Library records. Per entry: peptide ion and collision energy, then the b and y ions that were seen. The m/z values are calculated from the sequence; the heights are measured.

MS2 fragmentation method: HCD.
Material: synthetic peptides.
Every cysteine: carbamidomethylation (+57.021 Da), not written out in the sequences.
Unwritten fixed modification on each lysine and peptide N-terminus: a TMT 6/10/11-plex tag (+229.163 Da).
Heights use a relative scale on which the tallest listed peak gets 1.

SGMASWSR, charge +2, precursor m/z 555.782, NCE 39
175.119 (1.00) [y_1]
262.151 (0.13) [y_2]
317.202 (0.22) [b_1]
374.224 (0.20) [b_2]
448.230 (0.07) [y_3]
505.264 (0.43) [b_3]
535.262 (0.12) [y_4]
576.301 (0.69) [b_4]
606.299 (0.12) [y_5]
663.333 (1.00) [b_5]
737.340 (0.05) [y_6]
794.361 (0.20) [y_7]
849.413 (0.16) [b_6]

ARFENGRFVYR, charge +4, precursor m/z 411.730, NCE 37
175.119 (1.00) [y_1]
229.158 (0.22) [b_2^2]
301.207 (0.22) [b_1]
338.182 (0.67) [y_2]
354.200 (0.38) [b_7^3]
367.213 (0.22) [b_4^2]
399.224 (0.13) [y_6^2]
403.223 (0.11) [b_8^3]
424.235 (0.12) [b_5^2]
436.245 (0.06) [b_9^3]
437.251 (0.60) [y_3]
452.746 (0.33) [b_6^2]
456.246 (0.44) [y_7^2]
490.600 (0.07) [b_10^3]
520.767 (0.24) [y_8^2]
584.319 (0.71) [y_4]
594.301 (0.50) [y_9^2]
904.484 (0.07) [b_6]

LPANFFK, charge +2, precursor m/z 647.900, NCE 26
343.254 (0.90) [b_1]
376.276 (0.08) [y_1]
440.307 (0.01) [b_2]
476.776 (0.13) [y_6^2]
511.344 (0.03) [b_3]
523.344 (0.08) [y_2]
625.387 (0.04) [b_4]
670.413 (0.05) [y_3]
772.456 (0.04) [b_5]
784.456 (0.05) [y_4]
855.493 (0.03) [y_5]
919.524 (0.03) [b_6]
952.545 (1.00) [y_6]